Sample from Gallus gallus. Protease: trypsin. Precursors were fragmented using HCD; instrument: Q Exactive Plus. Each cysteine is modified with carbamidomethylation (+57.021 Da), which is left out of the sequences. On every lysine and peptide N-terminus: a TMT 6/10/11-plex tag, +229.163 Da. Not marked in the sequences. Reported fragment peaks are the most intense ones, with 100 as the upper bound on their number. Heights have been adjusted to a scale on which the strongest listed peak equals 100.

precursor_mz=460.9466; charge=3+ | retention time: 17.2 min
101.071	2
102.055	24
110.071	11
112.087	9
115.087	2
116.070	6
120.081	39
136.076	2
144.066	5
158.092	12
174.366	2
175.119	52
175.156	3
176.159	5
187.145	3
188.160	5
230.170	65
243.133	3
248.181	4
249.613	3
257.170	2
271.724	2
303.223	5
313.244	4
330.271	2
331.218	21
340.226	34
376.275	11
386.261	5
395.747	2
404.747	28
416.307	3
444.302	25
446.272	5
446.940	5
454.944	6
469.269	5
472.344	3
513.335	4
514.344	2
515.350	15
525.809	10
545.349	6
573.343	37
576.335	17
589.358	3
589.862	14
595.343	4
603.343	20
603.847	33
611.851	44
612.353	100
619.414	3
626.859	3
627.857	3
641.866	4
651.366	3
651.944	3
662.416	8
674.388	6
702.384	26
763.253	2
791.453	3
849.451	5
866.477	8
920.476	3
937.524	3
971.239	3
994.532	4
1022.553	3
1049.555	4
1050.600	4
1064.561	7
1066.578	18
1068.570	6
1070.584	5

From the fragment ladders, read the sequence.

Precursor (3+) at m/z 460.9466: neutral mass 1379.818 Da.

For the b series, read from the N-terminus and start from a proton (1.007):
b1 331.218: +330.211 = T with the terminal +229.16
b2 444.302: +113.084 = L/I
b3 573.343: +129.041 = E
b4 702.384: +129.041 = E
b5 849.451: +147.067 = F
Gap from the last b ion to MH+ - H2O: 513.36 = possibly K(+229.16) + R (order not shown)

From these steps alone: TLEEF[gap 513.36]. Leu and Ile weigh the same, so both are written L.

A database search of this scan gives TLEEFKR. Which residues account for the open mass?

Gap 513.36 -> K(tmt)R (513.359)
The peptide's calculated mass is 1379.818 Da.

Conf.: 99%
Fragment assignments: 175.12: y1, 340.23: y3²⁺, 404.75: y4²⁺, 937.52: y5, 469.27: y5²⁺, 525.81: y6²⁺, 331.22: b1, 444.30: b2, 573.34: b3, 702.38: b4, 849.45: b5, 158.09: y1-NH3, 515.35: y2-NH3, 662.42: y3-NH3, 791.45: y4-NH3, 395.75: y4-H2O²⁺, 595.34: b6-NH3²⁺, 303.22: a1, 416.31: a2, 545.35: a3, 674.39: a4, 454.94: parent-H2O³⁺, 243.13: internal LE, 102.06: imm. E, 112.09: imm. R-NH3, 120.08: imm. F, 230.17: whole tag